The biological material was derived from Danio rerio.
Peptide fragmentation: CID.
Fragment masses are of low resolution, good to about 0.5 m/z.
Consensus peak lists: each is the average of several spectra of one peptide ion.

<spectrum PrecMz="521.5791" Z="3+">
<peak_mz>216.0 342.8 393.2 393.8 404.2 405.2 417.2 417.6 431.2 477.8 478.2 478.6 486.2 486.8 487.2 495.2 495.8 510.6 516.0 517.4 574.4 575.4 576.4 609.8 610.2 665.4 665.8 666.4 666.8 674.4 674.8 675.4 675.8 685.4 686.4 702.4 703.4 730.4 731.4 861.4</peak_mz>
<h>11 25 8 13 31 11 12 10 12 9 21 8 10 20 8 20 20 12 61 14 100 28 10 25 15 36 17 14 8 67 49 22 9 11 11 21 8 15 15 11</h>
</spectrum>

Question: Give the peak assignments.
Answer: 404.2: y3, 517.4: y4, 574.4: y5, 702.4: y6, 417.2: y7++, 609.8: y10++, 674.4: y11++, 731.4: y12++, 730.4: b6, 861.4: b7, 431.2: b7++, 495.2: b8++, 685.4: y6-NH3, 665.4: y11-H2O++, 516.0: parent-H2O+++, 405.2: y3 isotope, 575.4: y5 isotope, 703.4: y6 isotope

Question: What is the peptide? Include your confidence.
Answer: TNEKEQMQGLNDR
Probability correct: 99%

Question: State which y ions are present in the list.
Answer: y3, y4, y5, y6, y7, y10, y11 and y12.

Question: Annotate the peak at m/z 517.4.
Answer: mz=517.4; ion=y4; description=the last 4 residues (LNDR), charge 1+

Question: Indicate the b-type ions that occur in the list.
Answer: b6, b7 and b8.

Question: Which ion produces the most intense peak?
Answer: What appears at m/z 574.4 is y5, namely the last 5 residues (GLNDR), charge 1+.